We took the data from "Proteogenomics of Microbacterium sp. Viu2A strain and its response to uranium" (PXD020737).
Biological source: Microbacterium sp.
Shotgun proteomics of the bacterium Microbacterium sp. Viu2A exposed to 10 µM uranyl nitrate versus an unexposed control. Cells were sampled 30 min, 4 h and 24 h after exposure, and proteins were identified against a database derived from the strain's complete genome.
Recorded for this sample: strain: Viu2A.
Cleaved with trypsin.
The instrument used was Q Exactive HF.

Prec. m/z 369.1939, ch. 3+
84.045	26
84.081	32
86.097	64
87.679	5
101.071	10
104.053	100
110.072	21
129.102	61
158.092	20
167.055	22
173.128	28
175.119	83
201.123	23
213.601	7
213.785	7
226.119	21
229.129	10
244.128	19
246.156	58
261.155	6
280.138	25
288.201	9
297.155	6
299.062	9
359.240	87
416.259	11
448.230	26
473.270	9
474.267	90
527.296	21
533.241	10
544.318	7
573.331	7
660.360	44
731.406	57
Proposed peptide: MDKASVDLAR (prob. 0.99)
Calculated mass: 1104.5597 Da
Explained intensity: 65%
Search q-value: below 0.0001
Observed mass: 1104.560 Da
Order not shown by the fragments: M1-K3
Fragment annotation:
- 175.119: y1
- 246.156: y2
- 359.240: y3
- 474.267: y4
- 573.331: y5
- 660.360: y6
- 731.406: y7
- 533.241: b5
- 158.092: y1-NH3
- 229.129: y2-NH3
- 244.128: internal DK
- 84.081: immonium K-NH3
- 86.097: immonium L/I
- 104.053: immonium M